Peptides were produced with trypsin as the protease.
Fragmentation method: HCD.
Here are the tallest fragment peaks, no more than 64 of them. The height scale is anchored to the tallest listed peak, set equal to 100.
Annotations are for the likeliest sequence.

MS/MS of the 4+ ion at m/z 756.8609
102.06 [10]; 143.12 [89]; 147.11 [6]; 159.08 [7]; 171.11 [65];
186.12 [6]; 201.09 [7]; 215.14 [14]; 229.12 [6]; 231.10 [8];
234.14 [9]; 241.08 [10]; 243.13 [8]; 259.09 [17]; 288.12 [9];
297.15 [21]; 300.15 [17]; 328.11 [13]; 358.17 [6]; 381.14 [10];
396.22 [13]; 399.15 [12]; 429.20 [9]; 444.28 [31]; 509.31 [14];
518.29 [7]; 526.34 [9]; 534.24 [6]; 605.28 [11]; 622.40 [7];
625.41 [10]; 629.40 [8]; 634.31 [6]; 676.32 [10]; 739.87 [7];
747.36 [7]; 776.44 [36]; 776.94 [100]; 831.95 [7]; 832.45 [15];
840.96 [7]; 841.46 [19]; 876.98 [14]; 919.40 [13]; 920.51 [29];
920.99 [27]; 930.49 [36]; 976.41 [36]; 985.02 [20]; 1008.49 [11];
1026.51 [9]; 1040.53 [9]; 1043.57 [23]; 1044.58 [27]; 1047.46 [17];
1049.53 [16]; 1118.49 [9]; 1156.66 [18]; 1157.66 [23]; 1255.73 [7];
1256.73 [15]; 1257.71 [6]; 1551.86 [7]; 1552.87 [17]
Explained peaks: y1 +K 147.11; y4 +EEE 534.24; y5 +A 605.28; y6 +A 676.32; y7 +A 747.36; y9 +GD 919.40; y10 +G 976.41; y11 +A 1047.46; y12 +A 1118.49; b2 +EI 243.13; b10 1026.51; b16^2 739.87; b10-H2O 1008.49; a1 102.06; a2 215.14
Possible peptides:
* EILSGFHNAGPVAGAGAASGAAAAGGDAAAEEEK (prob. 90%)
Modifications: none | Elemental formula: C127H198N38O48 | Calculated mass: 3023.4221 Da | Precursor mass error: -2.5 ppm | Share of listed intensity explained: 16% | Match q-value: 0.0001